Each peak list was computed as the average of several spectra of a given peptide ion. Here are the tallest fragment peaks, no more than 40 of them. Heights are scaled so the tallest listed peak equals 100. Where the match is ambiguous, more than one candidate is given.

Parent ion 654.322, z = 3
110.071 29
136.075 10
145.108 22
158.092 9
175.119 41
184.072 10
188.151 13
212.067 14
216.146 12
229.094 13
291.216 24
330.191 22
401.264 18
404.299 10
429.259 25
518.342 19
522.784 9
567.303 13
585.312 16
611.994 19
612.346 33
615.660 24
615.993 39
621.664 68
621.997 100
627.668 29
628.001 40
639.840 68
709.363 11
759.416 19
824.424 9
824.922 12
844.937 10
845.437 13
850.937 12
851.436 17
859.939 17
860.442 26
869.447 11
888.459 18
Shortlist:
1. [+144.1021]-ANVSS[+79.9663]PHREFPPATAR (85%)
2. [+144.1021]-ANVS[+79.9663]SPHREFPPATAR (15%)
Mods: an iTRAQ 4-plex tag on the N-terminus and phosphorylation on S5
Calculated mass: 1959.9438 Da
Matched intensity: 61%
Residues the ladder does not order: S4-S5, P6-H7, P11-A15
Fragment ions under the best match: 175.119 y1, 612.346 y6, 759.416 y7, 888.459 y8, 522.784 y9++, 639.840 y11++, 216.146 b1, 330.191 b2, 429.259 b3, 158.092 y1-NH3, 824.424 y15-H3PO4++, 585.312 b5-H3PO4, 844.937 b15-H3PO4++, 188.151 a1, 401.264 a3, 621.664 prec-H3PO4+++, 110.071 imm(H), 145.108 cleaved tag, 621.997 prec-H3PO4+++ 13C, 824.922 y15-H3PO4++ 13C, 845.437 b15-H3PO4++ 13C

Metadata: The sample comes from Plasmodium falciparum. The data were collected using HCD fragmentation.